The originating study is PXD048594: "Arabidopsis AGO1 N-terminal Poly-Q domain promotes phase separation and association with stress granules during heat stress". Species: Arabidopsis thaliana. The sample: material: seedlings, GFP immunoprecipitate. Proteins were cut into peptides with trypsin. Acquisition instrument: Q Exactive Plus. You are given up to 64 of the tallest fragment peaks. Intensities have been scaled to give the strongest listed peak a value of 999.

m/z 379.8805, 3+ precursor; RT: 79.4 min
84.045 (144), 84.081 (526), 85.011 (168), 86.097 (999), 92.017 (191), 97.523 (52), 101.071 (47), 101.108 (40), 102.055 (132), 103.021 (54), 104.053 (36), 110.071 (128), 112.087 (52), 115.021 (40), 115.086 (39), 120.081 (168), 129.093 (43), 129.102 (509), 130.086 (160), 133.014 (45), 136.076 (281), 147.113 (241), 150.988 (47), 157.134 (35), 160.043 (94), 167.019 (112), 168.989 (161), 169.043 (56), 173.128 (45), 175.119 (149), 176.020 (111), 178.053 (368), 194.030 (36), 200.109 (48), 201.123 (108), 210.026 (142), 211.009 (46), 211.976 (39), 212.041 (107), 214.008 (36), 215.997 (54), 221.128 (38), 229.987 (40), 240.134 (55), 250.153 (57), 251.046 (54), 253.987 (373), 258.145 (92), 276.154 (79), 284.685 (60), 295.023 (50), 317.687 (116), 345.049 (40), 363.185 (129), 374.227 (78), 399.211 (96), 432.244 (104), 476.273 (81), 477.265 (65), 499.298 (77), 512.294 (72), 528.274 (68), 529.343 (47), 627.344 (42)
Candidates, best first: {"RKVDYLSEK": 0.70, "RKVDYISEK": 0.25}
Precursor neutral mass: 1136.620 Da
Fragment ions (first sequence):
84.045,Imm-E-H2O
84.081,Imm-K-NH3
86.097,Imm-L/I
101.108,Imm-K
102.055,Imm-E
112.087,Imm-R-NH3
129.102,y1-H2O
130.086,y1-NH3
136.076,Imm-Y
147.113,y1
250.153,b4(2+)
258.145,y2-H2O
276.154,y2
363.185,y3
476.273,y4
499.298,b4